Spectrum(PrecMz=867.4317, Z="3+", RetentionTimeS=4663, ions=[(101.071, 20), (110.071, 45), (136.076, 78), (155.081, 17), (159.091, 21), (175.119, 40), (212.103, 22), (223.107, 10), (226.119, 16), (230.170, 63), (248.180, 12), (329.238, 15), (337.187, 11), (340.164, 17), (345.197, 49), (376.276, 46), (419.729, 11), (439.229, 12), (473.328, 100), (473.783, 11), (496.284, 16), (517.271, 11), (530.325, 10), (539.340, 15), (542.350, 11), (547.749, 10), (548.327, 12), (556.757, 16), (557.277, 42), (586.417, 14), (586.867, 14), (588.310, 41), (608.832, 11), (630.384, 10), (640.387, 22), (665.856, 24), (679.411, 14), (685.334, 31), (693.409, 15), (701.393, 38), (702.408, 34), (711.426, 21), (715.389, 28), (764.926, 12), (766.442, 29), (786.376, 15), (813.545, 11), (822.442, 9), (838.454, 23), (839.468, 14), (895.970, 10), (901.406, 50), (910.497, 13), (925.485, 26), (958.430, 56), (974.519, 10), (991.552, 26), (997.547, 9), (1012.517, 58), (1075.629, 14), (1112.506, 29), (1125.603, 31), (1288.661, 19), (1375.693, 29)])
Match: [TMT6plex]-DPDQTDGPGLSYLSSHIANVER
ID confidence: 0.99
Theoretical neutral mass: 2599.2717 Da; Precursor error: +0.6 ppm; Intensity explained: 54%; Taxon: Bos taurus; Order not shown by the fragments: P2-D3, P8-G9, N19-E21
Assignments: 175.119 (y1), 517.271 (y4), 588.310 (y5), 701.393 (y6), 838.454 (y7), 419.729 (y7 2+), 925.485 (y8), 1012.517 (y9), 1125.603 (y10), 1288.661 (y11), 1375.693 (y12), 345.197 (b1), 557.277 (b3), 685.334 (b4), 786.376 (b5), 901.406 (b6), 958.430 (b7), 1112.506 (b9), 155.081 (internal-GP), 212.103 (internal-GPG), 101.071 (immonium Q), 110.071 (immonium H), 136.076 (immonium Y), 230.170 (whole tag)

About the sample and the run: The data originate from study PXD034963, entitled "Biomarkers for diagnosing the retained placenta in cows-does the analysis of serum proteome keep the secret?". The sample was taken from Bos taurus. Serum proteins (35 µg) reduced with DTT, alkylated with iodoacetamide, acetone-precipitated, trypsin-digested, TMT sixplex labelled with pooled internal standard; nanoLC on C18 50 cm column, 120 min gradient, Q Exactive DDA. Peptides were produced with trypsin as the protease. These spectra were measured on Q Exactive.